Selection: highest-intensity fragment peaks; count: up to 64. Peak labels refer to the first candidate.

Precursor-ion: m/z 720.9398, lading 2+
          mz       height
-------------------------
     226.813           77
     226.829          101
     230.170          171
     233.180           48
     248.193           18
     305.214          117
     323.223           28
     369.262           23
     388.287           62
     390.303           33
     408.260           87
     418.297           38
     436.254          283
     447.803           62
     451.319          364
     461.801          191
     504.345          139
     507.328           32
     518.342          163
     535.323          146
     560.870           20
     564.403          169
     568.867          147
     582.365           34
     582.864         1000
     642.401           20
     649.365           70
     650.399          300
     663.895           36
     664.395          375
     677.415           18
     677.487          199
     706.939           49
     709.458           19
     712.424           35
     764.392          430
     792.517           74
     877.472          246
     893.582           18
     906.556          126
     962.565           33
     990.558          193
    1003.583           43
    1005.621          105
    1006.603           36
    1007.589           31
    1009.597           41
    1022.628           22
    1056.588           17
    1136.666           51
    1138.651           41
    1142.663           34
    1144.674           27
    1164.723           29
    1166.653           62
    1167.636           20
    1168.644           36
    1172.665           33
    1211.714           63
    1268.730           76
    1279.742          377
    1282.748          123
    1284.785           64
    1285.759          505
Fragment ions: b4 764.39; y1 451.32; b1 436.25; b5 877.47; y3 677.49; b6 990.56; y2 564.40; b2 535.32; y5 906.56; cleaved tag 305.21; y6 1005.62; a1 408.26; y4 792.52; b3 649.37; precursor-NH3++ 712.42; a6 962.57; a2 507.33
Proposed peptide: (+304.21)-MVNDLLK(+304.21)
How sure: very strong
Not ruled out: -
PTMs: a TMTpro tag on the N-terminus and a TMTpro tag on K7
Monoisotopic mass: 1439.8667 Da
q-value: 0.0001
Observed mass: 1439.865 Da
Order not shown by the fragments: none

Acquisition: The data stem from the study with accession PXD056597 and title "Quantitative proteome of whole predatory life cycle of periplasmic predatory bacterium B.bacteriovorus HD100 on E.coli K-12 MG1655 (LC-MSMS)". organism=Bdellovibrio bacteriovorus HD100. Recorded for this sample: strain: HD100 and K-12 MG1655; material: cell pellet; genotype: wild type; medium: Ca/HEPES buffer. Enzymatic digestion was performed using trypsin. Instrument: Orbitrap Fusion Lumos.